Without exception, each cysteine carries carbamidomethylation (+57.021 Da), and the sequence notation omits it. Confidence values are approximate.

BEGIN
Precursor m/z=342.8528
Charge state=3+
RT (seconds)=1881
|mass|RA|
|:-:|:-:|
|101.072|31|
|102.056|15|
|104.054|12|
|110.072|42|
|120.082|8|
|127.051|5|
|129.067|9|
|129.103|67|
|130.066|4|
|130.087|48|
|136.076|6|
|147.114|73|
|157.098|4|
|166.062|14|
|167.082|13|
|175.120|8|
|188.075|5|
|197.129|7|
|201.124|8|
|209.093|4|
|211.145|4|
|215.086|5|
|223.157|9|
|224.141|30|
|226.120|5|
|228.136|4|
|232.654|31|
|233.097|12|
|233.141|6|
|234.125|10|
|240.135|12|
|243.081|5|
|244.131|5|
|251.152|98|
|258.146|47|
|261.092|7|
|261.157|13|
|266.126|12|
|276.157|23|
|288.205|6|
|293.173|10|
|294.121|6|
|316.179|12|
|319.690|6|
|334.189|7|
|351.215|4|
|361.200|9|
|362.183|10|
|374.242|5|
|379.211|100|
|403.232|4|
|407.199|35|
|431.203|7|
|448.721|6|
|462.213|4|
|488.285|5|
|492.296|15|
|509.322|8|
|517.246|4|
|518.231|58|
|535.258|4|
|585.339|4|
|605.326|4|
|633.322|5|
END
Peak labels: {"y_1 +K": 147.114, "y_2 +E": 276.157, "y_3 +M": 407.199, "y_4 +Q": 535.258, "b_2 +LH": 251.152, "b_3 +Q": 379.211, "b_4 +L": 492.296, "y_1-H2O": 129.103, "y_1-NH3": 130.087, "y_2-H2O": 258.146, "y_4-H2O": 517.246, "y_4-NH3": 518.231, "y_7-NH3^2": 448.721, "b_2-H2O": 233.141, "b_3-H2O": 361.200, "b_3-NH3": 362.183, "a_2": 223.157, "a_3": 351.215, "ME-CO internal": 233.097, "ME-H2O internal": 243.081, "ME internal": 261.092, "HQ internal": 266.126, "immonium Q": 101.072, "immonium E": 102.056, "immonium M": 104.054, "immonium H": 110.072}
Likeliest peptide: LHQLQMEK [secure]
Modified residues: none
Theoretical neutral mass: 1025.5328 Da
Explained intensity: 71%
Backbone bonds with an ion: 6 of 7
Organism: Homo sapiens
Residues the ladder does not order: L1-H2

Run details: In terms of species, the sample is from Homo sapiens. Protease for the digest: trypsin. The method of fragmentation was HCD.